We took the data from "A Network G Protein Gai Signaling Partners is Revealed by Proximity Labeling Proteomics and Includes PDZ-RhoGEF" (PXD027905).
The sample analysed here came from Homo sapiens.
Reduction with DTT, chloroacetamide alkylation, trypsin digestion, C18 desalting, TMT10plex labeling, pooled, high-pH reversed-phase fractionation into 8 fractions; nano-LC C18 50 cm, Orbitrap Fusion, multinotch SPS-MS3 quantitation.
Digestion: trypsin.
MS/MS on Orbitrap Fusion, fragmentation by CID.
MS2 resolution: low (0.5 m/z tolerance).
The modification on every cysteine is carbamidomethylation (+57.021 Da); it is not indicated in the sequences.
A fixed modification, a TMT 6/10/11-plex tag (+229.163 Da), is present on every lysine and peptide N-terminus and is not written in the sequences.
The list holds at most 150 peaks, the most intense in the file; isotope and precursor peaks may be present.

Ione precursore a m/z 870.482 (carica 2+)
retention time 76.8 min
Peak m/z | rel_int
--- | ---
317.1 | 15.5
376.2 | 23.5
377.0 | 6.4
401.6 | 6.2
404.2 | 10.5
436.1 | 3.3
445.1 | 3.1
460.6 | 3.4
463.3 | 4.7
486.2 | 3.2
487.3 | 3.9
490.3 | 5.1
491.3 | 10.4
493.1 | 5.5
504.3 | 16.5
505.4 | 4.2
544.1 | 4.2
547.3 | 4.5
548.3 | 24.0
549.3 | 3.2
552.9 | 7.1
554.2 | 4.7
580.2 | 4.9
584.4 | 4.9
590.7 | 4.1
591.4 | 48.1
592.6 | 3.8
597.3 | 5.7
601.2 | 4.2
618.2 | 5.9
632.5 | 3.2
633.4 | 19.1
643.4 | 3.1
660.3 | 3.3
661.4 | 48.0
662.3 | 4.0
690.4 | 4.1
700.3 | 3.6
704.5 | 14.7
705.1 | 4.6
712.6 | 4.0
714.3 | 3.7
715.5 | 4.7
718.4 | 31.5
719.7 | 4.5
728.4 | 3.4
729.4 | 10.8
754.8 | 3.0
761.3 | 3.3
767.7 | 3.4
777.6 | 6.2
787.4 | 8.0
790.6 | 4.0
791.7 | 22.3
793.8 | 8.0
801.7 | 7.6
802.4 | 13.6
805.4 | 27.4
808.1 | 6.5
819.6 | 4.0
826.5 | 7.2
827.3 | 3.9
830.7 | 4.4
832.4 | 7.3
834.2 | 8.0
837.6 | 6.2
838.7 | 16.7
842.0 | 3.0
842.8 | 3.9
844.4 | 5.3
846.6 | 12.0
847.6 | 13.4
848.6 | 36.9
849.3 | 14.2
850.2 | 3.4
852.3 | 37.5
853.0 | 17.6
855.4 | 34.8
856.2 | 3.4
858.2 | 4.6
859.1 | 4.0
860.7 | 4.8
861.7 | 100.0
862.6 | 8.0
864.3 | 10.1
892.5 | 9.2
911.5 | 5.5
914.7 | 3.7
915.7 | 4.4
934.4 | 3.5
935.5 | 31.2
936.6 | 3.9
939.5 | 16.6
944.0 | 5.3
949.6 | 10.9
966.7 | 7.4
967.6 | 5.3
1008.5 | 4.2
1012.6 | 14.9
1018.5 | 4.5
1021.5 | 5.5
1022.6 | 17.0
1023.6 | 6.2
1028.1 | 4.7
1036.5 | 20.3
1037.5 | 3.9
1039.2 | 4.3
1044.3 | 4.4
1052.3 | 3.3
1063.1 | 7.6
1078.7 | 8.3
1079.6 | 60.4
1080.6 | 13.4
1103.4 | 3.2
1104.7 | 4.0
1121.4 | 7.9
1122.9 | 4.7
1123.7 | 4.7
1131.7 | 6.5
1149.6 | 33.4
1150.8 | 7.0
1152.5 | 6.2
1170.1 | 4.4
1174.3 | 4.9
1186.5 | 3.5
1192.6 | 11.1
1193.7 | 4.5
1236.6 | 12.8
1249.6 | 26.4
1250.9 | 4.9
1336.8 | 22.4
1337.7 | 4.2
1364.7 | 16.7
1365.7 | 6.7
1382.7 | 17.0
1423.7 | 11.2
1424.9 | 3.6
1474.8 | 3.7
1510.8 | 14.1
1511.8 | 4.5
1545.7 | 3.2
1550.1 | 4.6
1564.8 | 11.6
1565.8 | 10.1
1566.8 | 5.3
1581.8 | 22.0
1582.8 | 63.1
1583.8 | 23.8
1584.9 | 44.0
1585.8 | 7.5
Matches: {"SSSGLGSSGSLSQK": "99%"}
Mods: only the fixed ones; Molecular formula: C66[13C]8H128N18[15N]2O27; Explained intensity: 50%; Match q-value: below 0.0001; Protein match: Mediator of RNA polymerase II transcription subunit 1 (MED1, Q15648); Protein's organism: Homo sapiens; Order not fixed by the main ion series: none
Peak identities: 504.3 is y2; 591.4 is y3; 704.5 is y4; 791.7 is y5; 848.6 is y6; 935.5 is y7; 1022.6 is y8; 1079.6 is y9; 1192.6 is y10; 1249.6 is y11; 1336.8 is y12; 1423.7 is y13; 317.1 is b1; 404.2 is b2; 491.3 is b3; 548.3 is b4; 661.4 is b5; 718.4 is b6; 805.4 is b7; 892.5 is b8; 949.6 is b9; 1036.5 is b10; 1149.6 is b11; 1236.6 is b12; 1364.7 is b13; 643.4 is b5-H2O; 787.4 is b7-H2O; 1018.5 is b10-H2O; 1131.7 is b11-H2O; 463.3 is a3; 633.4 is a5; 690.4 is a6; 376.2 is y1 or a2; 861.7 is precursor-H2O(2+); 505.4 is y2+i; 549.3 is b4+i; 592.6 is y3+i; 662.3 is b5+i; 936.6 is y7+i; 1023.6 is y8+i; 1037.5 is b10+i; 1080.6 is y9+i; 1150.8 is b11+i; 1193.7 is y10+i; 1337.7 is y12+i; 1365.7 is b13+i; 1424.9 is y13+i